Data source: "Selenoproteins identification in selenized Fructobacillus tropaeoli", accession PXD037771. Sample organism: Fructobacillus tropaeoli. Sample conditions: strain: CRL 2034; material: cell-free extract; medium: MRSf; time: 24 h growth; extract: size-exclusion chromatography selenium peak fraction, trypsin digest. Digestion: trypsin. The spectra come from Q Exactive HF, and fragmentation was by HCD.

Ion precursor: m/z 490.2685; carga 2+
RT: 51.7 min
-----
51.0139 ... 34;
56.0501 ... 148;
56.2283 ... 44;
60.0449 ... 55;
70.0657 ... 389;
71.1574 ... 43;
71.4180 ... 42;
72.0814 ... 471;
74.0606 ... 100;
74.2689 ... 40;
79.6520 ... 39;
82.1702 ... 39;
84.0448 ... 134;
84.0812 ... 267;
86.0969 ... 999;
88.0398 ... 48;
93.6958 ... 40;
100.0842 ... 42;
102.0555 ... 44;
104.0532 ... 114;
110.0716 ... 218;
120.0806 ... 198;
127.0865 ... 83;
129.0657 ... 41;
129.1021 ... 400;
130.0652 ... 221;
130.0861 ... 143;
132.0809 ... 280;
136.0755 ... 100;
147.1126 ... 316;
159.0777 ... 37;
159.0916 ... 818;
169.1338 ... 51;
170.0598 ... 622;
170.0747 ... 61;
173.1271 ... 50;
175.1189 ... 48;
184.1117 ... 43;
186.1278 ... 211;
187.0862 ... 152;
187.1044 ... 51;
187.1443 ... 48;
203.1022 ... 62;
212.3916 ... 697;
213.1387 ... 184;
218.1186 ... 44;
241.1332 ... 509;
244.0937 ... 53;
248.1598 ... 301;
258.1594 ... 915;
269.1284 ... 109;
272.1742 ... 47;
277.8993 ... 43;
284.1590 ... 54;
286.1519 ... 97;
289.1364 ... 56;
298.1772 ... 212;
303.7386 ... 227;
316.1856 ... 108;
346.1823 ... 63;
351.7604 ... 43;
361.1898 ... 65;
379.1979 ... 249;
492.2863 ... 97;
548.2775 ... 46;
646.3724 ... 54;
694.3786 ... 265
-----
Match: WVTTIMTK
Probability correct: 99%
Other candidates: none found
Mods: none
Precursor mass error: +1.6 ppm
Source protein: Cell surface hydrolase (FTRO_0010760, A0A3F3HCE2)
Taxon: Fructobacillus tropaeoli
Neutral mass: 978.522 Da
Stretches of unproven order: W1-V2
Peak identities: 72.08 = V immonium | 74.06 = T immonium | 84.08 = K-NH3 immonium | 86.10 = L/I immonium | 104.05 = M immonium | 129.10 = y1-H2O | 130.09 = y1-NH3 | 147.11 = y1 | 159.09 = W immonium | 203.10 = TT internal | 248.16 = y2 | 258.16 = a2 | 286.15 = b2 | 298.18 = TTI-H2O internal | 316.19 = TTI internal | 361.19 = y3-H2O | 379.20 = y3 | 492.29 = y4 | 694.38 = y6